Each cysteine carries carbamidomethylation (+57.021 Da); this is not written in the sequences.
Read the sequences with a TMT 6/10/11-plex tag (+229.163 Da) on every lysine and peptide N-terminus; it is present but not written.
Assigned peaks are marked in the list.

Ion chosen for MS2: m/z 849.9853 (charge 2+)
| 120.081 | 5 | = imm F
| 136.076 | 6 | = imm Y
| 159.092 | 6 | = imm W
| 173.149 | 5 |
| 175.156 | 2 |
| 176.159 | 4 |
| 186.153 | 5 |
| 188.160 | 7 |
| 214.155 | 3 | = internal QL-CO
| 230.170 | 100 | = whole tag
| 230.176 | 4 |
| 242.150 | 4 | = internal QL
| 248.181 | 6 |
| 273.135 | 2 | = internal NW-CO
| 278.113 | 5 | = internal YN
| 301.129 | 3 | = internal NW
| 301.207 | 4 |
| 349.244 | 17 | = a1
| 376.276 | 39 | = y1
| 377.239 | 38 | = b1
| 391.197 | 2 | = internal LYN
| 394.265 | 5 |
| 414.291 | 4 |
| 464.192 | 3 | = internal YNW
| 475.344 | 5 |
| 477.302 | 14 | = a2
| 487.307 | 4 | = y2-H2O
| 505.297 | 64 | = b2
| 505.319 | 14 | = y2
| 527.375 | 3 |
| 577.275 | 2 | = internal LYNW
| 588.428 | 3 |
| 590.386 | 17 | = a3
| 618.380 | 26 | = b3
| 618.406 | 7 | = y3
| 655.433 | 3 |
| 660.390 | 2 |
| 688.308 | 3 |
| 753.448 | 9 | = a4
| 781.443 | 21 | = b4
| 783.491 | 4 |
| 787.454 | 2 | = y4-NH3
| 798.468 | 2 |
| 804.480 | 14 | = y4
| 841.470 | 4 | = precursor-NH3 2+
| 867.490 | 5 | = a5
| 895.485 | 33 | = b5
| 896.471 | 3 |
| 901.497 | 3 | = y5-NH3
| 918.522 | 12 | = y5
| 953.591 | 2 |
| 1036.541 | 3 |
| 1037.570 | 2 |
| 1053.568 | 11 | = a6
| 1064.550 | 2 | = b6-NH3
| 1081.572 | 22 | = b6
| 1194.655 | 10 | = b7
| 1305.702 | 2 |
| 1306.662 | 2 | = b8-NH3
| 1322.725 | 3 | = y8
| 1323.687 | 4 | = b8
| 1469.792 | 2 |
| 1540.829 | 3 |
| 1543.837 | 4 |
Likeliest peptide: FQLYNWLEK (0.99)
Modified residues: only the fixed ones
Molecular formula: C77[13C]8H125N15[15N]2O19
Bonds covered: 8 of 8
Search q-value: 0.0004
Protein match: Dmx-like 2 (Dmxl2, F1M3W5)
Protein positions: 2068-2076
Neutral mass: 1697.956 Da

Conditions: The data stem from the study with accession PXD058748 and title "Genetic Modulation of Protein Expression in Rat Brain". The sample is from Rattus norvegicus. Experimental condition: material: whole brain. The enzyme used for digestion was trypsin. Fragmentation by HCD; spectra measured on Orbitrap Fusion.